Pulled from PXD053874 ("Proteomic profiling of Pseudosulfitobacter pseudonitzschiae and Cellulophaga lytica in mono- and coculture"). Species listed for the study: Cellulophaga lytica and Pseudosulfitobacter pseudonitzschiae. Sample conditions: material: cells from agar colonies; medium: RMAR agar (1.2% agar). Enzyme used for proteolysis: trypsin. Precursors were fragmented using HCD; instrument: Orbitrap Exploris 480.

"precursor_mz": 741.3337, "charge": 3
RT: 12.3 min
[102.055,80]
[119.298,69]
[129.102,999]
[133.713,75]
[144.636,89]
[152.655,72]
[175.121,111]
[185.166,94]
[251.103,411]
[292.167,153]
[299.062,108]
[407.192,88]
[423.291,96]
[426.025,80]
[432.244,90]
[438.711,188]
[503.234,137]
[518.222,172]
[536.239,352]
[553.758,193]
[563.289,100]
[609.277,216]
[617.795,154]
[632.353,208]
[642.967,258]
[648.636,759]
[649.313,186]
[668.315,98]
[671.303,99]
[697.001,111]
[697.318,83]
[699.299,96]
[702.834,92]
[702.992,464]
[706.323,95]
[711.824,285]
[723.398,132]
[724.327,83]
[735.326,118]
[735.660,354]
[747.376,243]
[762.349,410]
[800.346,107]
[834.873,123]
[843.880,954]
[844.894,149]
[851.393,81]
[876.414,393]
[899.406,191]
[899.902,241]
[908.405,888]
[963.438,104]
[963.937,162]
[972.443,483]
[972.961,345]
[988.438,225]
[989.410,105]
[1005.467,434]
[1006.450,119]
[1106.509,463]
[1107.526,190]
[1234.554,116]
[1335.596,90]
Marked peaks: {"y5": 632.353, "y6 +D": 747.376, "y7 +E": 876.414, "y7 2+": 438.711, "y8 +E": 1005.467, "y8 2+": 503.234, "y9 +T": 1106.509, "y9 2+": 553.758, "y10 +Q": 1234.554, "y10 2+": 617.795, "y11 +T": 1335.596, "y11 2+": 668.315, "y12 2+ +S": 711.824, "y13 2+ +T": 762.349, "y14 2+ +Y": 843.880, "y15 2+ +E": 908.405, "y16 2+ +K": 972.443, "y16 3+": 648.636, "y17 3+ +Y": 702.992, "b3 +DYK": 407.192, "b4 +E": 536.239, "b5 +Y": 699.299, "b6 +T": 800.346, "b8 +ST": 988.438, "b10 2+ +QT": 609.277, "y1-H2O": 129.102, "y12-H2O 2+": 702.834, "y14-H2O 2+": 834.873, "y15-H2O 2+": 899.406, "y15-NH3 2+": 899.902, "y16-H2O 2+": 963.438, "y16-NH3 2+": 963.937, "b4-H2O": 518.222, "a2": 251.103, "a5": 671.303, "prec-H2O 3+": 735.326, "prec-NH3 3+": 735.660, "internal YK": 292.167, "imm(E)": 102.055}
Call: DYKEYTSTQTEEDNTRNK
How sure: confident, 99%
Chemical formula: C91H140N26O39; Theoretical neutral mass: 2220.9771 Da; Mass error: +1.0 ppm; Cleavages seen: 13 of 17; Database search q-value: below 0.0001; Protein: DUF4177 domain-containing protein (Celly_1987, F0RDP8); Residues: 50-67; Organism: Cellulophaga lytica; Observed mass: 2220.979 Da; Order not shown by the fragments: N14-K18